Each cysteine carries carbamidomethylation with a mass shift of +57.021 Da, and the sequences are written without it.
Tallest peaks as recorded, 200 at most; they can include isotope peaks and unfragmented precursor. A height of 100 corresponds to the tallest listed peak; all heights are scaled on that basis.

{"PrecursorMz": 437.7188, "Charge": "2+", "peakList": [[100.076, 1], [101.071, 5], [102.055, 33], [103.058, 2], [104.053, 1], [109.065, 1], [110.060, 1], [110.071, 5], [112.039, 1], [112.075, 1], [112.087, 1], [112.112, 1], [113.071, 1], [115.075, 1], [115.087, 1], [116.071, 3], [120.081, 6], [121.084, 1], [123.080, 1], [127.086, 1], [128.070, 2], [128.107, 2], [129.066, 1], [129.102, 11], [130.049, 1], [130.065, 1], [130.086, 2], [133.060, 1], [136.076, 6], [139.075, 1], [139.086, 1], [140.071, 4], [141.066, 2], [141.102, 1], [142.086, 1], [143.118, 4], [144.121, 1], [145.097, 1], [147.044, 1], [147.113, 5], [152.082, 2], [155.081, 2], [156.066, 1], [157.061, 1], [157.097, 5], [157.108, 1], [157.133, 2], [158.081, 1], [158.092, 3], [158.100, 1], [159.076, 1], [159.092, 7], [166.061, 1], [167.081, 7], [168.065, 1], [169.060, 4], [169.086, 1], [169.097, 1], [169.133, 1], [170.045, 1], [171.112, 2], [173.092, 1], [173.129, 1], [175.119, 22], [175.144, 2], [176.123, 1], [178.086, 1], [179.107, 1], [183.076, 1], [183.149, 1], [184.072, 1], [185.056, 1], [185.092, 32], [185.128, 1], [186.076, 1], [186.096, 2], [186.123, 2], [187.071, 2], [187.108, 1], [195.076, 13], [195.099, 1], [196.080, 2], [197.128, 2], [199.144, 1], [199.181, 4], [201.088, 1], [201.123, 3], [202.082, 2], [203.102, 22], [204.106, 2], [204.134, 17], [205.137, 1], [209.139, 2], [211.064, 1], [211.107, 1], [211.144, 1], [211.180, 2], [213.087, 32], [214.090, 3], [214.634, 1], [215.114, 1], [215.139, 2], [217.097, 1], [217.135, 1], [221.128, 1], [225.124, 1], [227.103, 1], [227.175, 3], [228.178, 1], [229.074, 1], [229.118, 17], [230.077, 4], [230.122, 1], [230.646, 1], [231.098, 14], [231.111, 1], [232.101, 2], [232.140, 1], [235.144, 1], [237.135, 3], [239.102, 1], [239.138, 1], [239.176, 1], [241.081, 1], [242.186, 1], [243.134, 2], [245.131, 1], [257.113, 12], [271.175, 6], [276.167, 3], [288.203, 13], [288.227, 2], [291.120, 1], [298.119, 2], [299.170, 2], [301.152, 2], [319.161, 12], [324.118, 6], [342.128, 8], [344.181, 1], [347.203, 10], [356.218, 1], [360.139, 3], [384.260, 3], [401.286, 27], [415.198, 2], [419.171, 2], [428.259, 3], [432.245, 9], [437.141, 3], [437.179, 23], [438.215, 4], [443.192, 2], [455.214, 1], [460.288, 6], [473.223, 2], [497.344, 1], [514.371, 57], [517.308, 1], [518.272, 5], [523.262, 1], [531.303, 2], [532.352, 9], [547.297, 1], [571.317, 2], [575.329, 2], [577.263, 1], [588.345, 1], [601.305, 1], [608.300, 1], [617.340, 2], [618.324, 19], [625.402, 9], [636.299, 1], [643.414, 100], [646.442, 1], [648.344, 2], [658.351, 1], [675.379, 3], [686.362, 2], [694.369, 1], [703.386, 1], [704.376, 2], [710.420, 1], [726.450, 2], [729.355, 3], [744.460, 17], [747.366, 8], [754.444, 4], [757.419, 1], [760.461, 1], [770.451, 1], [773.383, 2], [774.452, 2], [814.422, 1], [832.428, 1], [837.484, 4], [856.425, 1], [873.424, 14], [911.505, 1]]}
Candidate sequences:
  [+26.0157]-TEWLDGK (probable, 85%)
  anything else (unlikely, 15%)
Bond coverage: 6 of 6
Fragment ions: y(1) +K = 147.113, y(2) +G = 204.134, y(3) +D = 319.161, y(4) +L = 432.245, y(5) +W = 618.324, y(6) +E = 747.366, b(1) +[+26.0157]-T = 128.070, b(2) +E = 257.113, b(3) +W = 443.192, y(1)-18 = 129.102, y(1)-17 = 130.086, y(2)-18 = 186.123, y(2)-17 = 187.108, y(3)-18 = 301.152, y(6)-18 = 729.355, b(2)-18 = 239.102, a(1) = 100.076, a(2) = 229.118, a(3) = 415.198, E immonium = 102.055, W immonium = 159.092, E immonium isotope = 103.058, y(2) isotope = 205.137, a(2) isotope = 230.122

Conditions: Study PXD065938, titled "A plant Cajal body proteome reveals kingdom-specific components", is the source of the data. Species sampled: Nicotiana benthamiana. Peptides were generated by digestion with trypsin. The peak lists were processed by MaxQuant, which moves fragments of known charge to their 1+ m/z.